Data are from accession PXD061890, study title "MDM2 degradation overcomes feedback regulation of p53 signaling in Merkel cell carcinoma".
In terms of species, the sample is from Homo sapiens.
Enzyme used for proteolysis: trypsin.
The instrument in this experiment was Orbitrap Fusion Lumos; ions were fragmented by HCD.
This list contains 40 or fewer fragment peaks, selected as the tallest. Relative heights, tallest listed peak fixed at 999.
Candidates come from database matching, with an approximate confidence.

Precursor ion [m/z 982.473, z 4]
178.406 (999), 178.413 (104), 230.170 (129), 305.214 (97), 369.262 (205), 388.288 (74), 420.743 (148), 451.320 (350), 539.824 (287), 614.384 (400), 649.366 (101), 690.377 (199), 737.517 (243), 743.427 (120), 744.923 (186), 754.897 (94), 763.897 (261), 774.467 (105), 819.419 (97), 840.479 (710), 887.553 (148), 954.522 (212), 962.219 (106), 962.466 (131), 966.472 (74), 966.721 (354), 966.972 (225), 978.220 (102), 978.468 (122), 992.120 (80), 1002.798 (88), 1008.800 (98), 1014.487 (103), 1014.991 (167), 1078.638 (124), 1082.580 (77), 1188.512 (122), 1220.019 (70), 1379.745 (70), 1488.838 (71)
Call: [TMTpro]-K[TMTpro]PEDWDEEM[Oxidation]DGEWEPPVIQNPEYK[TMTpro] with a potassium ion in place of a proton (+37.956 Da); the site is not settled
Chance of being right: 75%
Close rivals: [TMTpro]-K[TMTpro]PEDWDEEMDGEW[Oxidation]EPPVIQNPEYK[TMTpro] + a potassium ion in place of a proton (+37.956 Da) (site open) 10%
Protein: Calreticulin (CALR, P27797)
Organism: Homo sapiens
Identified fragments (top candidate): 840.479 y4, 614.384 y2, 451.320 y1, 539.824 b4++, 737.517 b1, 954.522 y5, 369.262 b1++, 690.377 b6++, 744.923 y10++, 1014.991 y14++ 13C, 420.743 y4++, 1078.638 b4, 978.468 precursor-NH3++++ 13C, 743.427 y3, 1014.487 y14++, 978.220 precursor-NH3++++, 649.366 internal PPVIQN, 819.419 b8++, 305.214 cleaved tag, 754.897 b7++, 1082.580 y6, 966.472 precursor-CH4SO++++, 1488.838 y10, 1379.745 b6, 1220.019 b14++